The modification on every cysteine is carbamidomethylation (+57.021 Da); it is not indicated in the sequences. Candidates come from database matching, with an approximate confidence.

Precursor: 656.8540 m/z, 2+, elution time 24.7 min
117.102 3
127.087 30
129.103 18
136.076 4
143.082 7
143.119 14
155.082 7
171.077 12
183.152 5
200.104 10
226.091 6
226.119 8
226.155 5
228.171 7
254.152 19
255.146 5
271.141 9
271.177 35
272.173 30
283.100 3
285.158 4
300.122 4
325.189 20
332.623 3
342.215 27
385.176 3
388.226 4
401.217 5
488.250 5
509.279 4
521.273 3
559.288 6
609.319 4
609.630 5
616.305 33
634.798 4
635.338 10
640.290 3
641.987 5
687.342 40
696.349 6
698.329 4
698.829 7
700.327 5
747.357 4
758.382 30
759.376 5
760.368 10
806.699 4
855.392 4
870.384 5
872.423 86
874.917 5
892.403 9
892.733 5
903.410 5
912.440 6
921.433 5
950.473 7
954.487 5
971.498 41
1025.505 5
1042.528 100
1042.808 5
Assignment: VK(carb)AVNAAGASEPR (0.80); alternatively (carb)-VKAVNAAGASEPR (0.10)
The fragments leave the site open.
Protein: Myosin-binding protein C, slow-type isoform X1 (MYBPC1, A0A6J0U5T7) | Neutral mass: 1311.693 Da
Annotation under the best match: 143.082 -> AA internal, 200.104 -> AAG internal, 254.152 -> b2-NH3, 255.146 -> y2-NH3, 271.141 -> AAGA internal, 271.177 -> b2, 272.173 -> y2, 285.158 -> AVN internal, 325.189 -> b3-NH3, 342.215 -> b3, 385.176 -> ASEP internal, 401.217 -> y3, 488.250 -> y4, 521.273 -> b11++, 559.288 -> y5, 616.305 -> y6, 687.342 -> y7, 758.382 -> y8, 855.392 -> y9-NH3, 872.423 -> y9, 971.498 -> y10, 1025.505 -> y11-NH3, 1042.528 -> y11

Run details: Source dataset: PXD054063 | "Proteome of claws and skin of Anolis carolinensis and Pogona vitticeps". Organisms in this study: Anolis carolinensis and Pogona vitticeps. Sample conditions: material: back skin. Peptides were generated by digestion with trypsin. Peptides were fragmented with HCD and the spectra were recorded on Orbitrap Exploris 480.